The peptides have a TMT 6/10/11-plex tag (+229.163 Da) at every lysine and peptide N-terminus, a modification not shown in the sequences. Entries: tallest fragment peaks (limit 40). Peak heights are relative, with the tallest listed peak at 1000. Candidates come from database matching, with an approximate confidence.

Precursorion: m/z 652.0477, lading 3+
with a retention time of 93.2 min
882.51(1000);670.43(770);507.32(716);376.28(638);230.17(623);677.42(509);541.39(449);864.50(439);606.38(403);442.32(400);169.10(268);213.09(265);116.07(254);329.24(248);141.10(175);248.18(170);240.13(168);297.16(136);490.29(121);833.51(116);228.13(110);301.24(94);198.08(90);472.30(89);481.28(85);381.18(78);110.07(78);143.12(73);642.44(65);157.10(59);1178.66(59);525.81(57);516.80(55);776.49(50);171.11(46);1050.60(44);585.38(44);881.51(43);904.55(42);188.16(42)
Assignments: 376.28 y1 +K, 507.32 y2 +M, 606.38 y3 +V, 677.42 y4 +A, 776.49 y5 +V, 833.51 y6 +G, 904.55 y7 +A, 329.24 b1 +V, 442.32 b2 +L, 541.39 b3 +V, 670.43 b4 +E, 882.51 b6 +PD, 1050.60 b8 +PA, 1178.66 b10 +AG, 490.29 y2-17, 864.50 b6-18, 301.24 a1, 642.44 a4, 141.10 int(PA-28), 143.12 int(VA-28), 157.10 int(GV), 169.10 int(PA), 171.11 int(VA), 213.09 int(PD), 228.13 int(AGV), 240.13 int(PAA), 297.16 int(PAAG), 381.18 int(PDPA), 230.17 tag ion
Suggested sequence: VLVEPDPAAGVAVMK (near certain)
Modified residues: only the fixed ones
Precursor error: -8.3 ppm
Bonds covered: 12 of 14
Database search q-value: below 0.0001
Protein: Enoyl-CoA delta isomerase 1, mitochondrial (ECI1, A0A9L0T0L9)
Observed mass: 1953.121 Da
Residues the ladder does not order: P5-D6, P7-A8

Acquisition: Source species: Equus caballus. Recorded for this sample: strain: Thoroughbred; material: gluteus medius muscle; mixed groups: 5 RER-susceptible and 5 control horses in one TMT11 multiplex. Proteins were cut into peptides with trypsin. Measurements were performed with Q Exactive HF as the instrument.